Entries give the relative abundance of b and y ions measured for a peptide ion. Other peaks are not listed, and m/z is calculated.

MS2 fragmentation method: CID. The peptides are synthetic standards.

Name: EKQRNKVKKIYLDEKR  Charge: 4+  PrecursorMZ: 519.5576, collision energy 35
175.119 9 y1
216.632 14 y3 2+
258.145 3 b2
262.152 1 b6 3+
274.145 2 y4 2+
303.214 21 y2
330.687 2 y5 2+
337.873 2 b8 3+
380.572 2 b9 3+
392.725 6 b6 2+
412.219 12 y6 2+
418.266 2 b10 3+
431.263 4 y10 3+
432.257 18 y3
442.259 10 b7 2+
468.761 12 y7 2+
472.621 9 b11 3+
473.961 9 y11 3+
506.307 13 b8 2+
510.316 100 b12 3+
511.975 4 y12 3+
532.809 7 y8 2+
547.283 29 y4
548.658 19 b13 3+
564.009 4 y13 3+
570.354 7 b9 2+
591.672 25 b14 3+
596.856 13 y9 2+
606.695 14 y14 3+
626.896 6 b10 2+
634.370 7 b15 3+
646.390 17 y10 2+
649.393 5 y15 3+
656.347 2 b5
660.367 12 y5
708.428 6 b11 2+
784.442 2 b6
822.483 33 b13 2+
823.431 19 y6
887.005 4 b14 2+
936.515 4 y7

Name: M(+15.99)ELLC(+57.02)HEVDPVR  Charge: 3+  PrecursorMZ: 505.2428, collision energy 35
175.119 2 y1
277.085 14 b2
371.240 60 y3
390.169 22 b3
400.675 6 b6 2+
426.222 14 y7 2+
465.196 24 b7 2+
486.267 28 y4
562.779 76 y9 2+
572.244 26 b9 2+
585.336 18 y5
619.322 100 y10 2+
620.770 14 b10 2+
663.284 6 b5
683.843 22 y11 2+
714.378 12 y6
800.343 16 b6

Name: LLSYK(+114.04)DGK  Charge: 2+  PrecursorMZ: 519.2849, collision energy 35
204.134 7 y2
227.175 22 b2
314.207 5 b3
319.161 6 y3
406.201 13 y6 2+
462.743 22 y7 2+
561.299 8 y4
719.409 5 b5
724.362 10 y5
811.394 100 y6
834.436 11 b6
891.457 2 b7
924.479 3 y7

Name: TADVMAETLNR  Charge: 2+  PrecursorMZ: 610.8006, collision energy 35
175.119 1 y1
288.119 29 b3
289.162 26 y2
387.187 26 b4
402.246 18 y3
417.711 3 y7 2+
467.245 1 y8 2+
503.294 40 y4
518.228 32 b5
524.758 4 y9 2+
560.277 1 y10 2+
589.265 17 b6
632.336 50 y5
703.373 90 y6
718.308 17 b7
819.355 9 b8
834.414 100 y7
932.439 15 b9
933.482 24 y8
1046.482 5 b10
1048.509 29 y9

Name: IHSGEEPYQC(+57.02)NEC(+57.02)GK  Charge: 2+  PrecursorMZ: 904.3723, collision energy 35
338.182 8 b3
364.165 3 y3
457.206 1 b8 2+
493.208 5 y4
521.235 1 b9 2+
524.246 20 b5
578.232 4 y9 2+
607.250 16 y5
642.753 2 y10 2+
653.289 47 b6
750.342 3 b7
767.281 20 y6
779.301 13 y13 2+
802.809 3 b13 2+
831.320 3 b14 2+
847.830 31 y14 2+
895.340 78 y7
913.405 2 b8
1041.464 15 b9
1058.403 5 y8
1155.456 100 y9
1201.494 10 b10
1284.498 21 y10
1315.537 6 b11
1413.541 3 y11
1444.580 11 b12
1470.562 32 y12
1557.594 64 y13
1604.610 1 b13

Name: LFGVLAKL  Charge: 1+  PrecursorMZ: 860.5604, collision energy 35
260.197 5 y2
261.160 4 b2
318.181 5 b3
331.234 12 y3
417.250 24 b4
444.318 19 y4
530.334 30 b5
543.386 5 y5
600.408 27 y6
601.371 100 b6
729.466 56 b7
747.476 20 y7

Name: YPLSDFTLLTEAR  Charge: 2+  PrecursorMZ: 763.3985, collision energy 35
246.156 14 y2
261.123 9 b2
374.207 9 b3
375.199 11 y3
461.239 6 b4
476.246 36 y4
576.266 19 b5
576.798 5 y10 2+
589.330 40 y5
633.340 4 y11 2+
681.867 95 y12 2+
702.414 32 y6
723.335 9 b6
803.462 51 y7
824.383 4 b7
937.467 7 b8
950.531 51 y8
1050.551 8 b9
1065.557 46 y9
1151.598 2 b10
1152.589 100 y10
1265.674 49 y11
1280.641 6 b11
1362.726 4 y12

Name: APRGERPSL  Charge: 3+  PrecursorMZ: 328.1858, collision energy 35
132.102 2 y1
316.187 2 y3
334.185 3 b6 2+
382.712 1 b7 2+
407.730 8 y7 2+
426.228 32 b8 2+
456.257 100 y8 2+

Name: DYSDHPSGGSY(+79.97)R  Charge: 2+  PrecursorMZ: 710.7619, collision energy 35
279.098 1 b2
402.158 4 y7 2+
418.149 2 y2
470.687 17 y8 2+
481.157 1 b4
505.181 1 y3
528.201 5 y9 2+
562.202 13 y4
571.717 26 y10 2+
618.215 45 b5
619.224 20 y5
653.248 68 y11 2+
706.256 1 y6
802.300 4 b7
803.308 100 y7
859.322 2 b8
916.343 1 b9
940.367 6 y8
1055.394 2 y9
1142.426 3 y10
1246.405 1 b11